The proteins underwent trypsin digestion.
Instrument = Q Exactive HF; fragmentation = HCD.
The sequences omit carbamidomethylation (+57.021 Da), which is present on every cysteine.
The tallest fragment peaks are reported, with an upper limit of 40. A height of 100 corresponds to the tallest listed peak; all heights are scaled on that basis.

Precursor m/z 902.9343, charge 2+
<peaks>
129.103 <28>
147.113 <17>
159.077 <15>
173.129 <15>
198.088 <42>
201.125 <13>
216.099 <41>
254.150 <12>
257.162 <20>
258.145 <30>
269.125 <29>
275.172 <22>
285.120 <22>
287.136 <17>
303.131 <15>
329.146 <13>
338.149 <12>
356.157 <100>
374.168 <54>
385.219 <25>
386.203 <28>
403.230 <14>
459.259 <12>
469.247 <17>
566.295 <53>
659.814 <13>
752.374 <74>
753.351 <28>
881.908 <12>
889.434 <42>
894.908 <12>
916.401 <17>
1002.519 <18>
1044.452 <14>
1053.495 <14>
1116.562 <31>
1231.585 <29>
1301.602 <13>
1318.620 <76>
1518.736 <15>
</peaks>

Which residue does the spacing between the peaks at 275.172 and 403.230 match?
Delta = 128.058; match: glutamine (Q) (residue mass 128.059).

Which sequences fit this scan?
* ASQSISN(deam)NLHWYQQK	85%
* ASQSISNN(deam)LHWYQQK	15%

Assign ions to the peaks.
129.103 y1-H2O; 147.113 y1; 159.077 b2; 173.129 int SI-CO; 198.088 int SQ-H2O; 201.125 int SI; 216.099 int SQ; 257.162 y2-H2O; 258.145 y2-NH3; 269.125 b3-H2O; 275.172 y2; 285.120 int SQS-H2O; 287.136 b3; 303.131 int SQS; 356.157 b4-H2O; 374.168 b4; 385.219 y3-H2O; 386.203 y3-NH3; 403.230 y3; 469.247 b5-H2O; 566.295 y4; 659.814 y10(2+); 752.374 y5; 889.434 y6; 1002.519 y7; 1053.495 b10; 1116.562 y8; 1231.585 y9; 1301.602 y10-NH3; 1318.620 y10; 1518.736 y12

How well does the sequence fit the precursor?
A theoretical m/z of 902.9343 puts the error at 0.0 ppm.